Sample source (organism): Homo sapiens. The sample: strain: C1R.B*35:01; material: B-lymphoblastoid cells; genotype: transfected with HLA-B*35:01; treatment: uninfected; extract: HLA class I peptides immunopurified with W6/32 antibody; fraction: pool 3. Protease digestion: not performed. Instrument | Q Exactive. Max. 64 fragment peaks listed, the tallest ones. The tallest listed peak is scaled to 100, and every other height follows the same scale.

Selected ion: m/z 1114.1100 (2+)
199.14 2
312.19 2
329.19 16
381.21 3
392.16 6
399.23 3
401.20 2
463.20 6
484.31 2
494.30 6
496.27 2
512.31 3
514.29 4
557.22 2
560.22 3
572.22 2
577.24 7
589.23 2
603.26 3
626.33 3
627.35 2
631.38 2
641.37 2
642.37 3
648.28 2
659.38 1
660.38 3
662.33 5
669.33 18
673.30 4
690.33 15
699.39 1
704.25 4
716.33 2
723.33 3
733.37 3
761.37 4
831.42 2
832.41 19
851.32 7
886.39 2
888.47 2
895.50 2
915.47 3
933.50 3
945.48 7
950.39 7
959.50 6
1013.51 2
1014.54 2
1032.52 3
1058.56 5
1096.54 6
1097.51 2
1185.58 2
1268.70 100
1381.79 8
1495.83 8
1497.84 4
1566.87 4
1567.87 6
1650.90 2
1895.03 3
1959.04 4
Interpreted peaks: b2 (199.14) | y3 (329.19) | int(PFM[+15.9949]) (392.16) | int(APFM[+15.9949]) (463.20) | int(PFM[+15.9949]AN) (577.24) | y6 (669.33) | int(PFM[+15.9949]ANI) (690.33) | b9-CH4SO (895.50) | y8 (945.48) | b9 (959.50) | y9 (1058.56) | y11 (1268.70) | y12 (1381.79) | y13 (1495.83) | y14 (1566.87) | y14 isotope (1567.87)
Best candidate: VVAPFM[+15.9949]ANIPLLLYPQDGPR (0.99)
Theoretical neutral mass: 2226.1871 Da
Error: +8.2 ppm
Explained intensity: 58%
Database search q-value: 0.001
Taxon: Homo sapiens